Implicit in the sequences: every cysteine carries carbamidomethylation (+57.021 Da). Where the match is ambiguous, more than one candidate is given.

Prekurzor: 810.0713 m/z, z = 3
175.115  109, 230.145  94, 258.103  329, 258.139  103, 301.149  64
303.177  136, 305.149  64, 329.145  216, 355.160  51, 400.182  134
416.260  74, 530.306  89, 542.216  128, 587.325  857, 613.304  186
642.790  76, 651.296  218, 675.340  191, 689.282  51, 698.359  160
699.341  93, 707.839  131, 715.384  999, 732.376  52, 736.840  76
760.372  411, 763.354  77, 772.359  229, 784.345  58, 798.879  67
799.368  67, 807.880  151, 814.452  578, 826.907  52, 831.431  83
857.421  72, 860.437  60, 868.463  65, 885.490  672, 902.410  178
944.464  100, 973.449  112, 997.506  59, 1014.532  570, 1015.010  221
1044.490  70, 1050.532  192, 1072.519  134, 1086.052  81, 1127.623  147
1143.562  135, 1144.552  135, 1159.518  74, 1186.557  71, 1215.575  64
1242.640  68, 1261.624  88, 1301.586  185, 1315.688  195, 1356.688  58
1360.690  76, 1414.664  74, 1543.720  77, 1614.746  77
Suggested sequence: AADAAGRFPSQNDLEAVQGNIQR - 0.99
Formula: C101H162N34O36 | Monoisotopic mass: 2427.1891 Da | Error: +1.2 ppm | Share of listed intensity explained: 77% | Backbone bonds with an ion: 19 of 22 | Specificity: one end was not made by the enzyme | Order not shown by the fragments: G6-R7, Q22-R23
Ion assignments:
175.115  109 [n/a], 230.145  94 [n/a], 258.103  329 [n/a], 258.139  103 [n/a], 301.149  64 [a4]
303.177  136 [y2], 305.149  64 [n/a], 329.145  216 [b4], 355.160  51 [n/a], 400.182  134 [b5]
416.260  74 [y3], 530.306  89 [y4], 542.216  128 [internal-PSQND], 587.325  857 [y5], 613.304  186 [b7]
642.790  76 [b13-NH3(2+)], 651.296  218 [b13(2+)], 675.340  191 [n/a], 689.282  51 [n/a], 698.359  160 [y6-NH3]
699.341  93 [n/a], 707.839  131 [b14(2+)], 715.384  999 [y6], 732.376  52 [a8], 736.840  76 [n/a]
760.372  411 [b8], 763.354  77 [b15-H2O(2+)], 772.359  229 [b15(2+)], 784.345  58 [n/a], 798.879  67 [b16-H2O(2+)]
799.368  67 [b16-NH3(2+)], 807.880  151 [b16(2+)], 814.452  578 [y7], 826.907  52 [n/a], 831.431  83 [n/a]
857.421  72 [b9], 860.437  60 [n/a], 868.463  65 [y8-NH3], 885.490  672 [y8], 902.410  178 [n/a]
944.464  100 [b10], 973.449  112 [n/a], 997.506  59 [y9-NH3], 1014.532  570 [y9], 1015.010  221 [y18(2+)]
1044.490  70 [n/a], 1050.532  192 [y19(2+)], 1072.519  134 [b11], 1086.052  81 [y20(2+)], 1127.623  147 [y10]
1143.562  135 [y21(2+)], 1144.552  135 [n/a], 1159.518  74 [n/a], 1186.557  71 [b12], 1215.575  64 [n/a]
1242.640  68 [y11], 1261.624  88 [n/a], 1301.586  185 [b13], 1315.688  195 [n/a], 1356.688  58 [y12]
1360.690  76 [n/a], 1414.664  74 [b14], 1543.720  77 [b15], 1614.746  77 [b16]

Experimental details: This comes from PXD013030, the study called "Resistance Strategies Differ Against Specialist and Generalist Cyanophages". Recorded for this sample: organism: Synechococcus; treatment: cyanophage infection. Proteins were cut into peptides with trypsin. The spectra come from Q Exactive, and fragmentation was by HCD.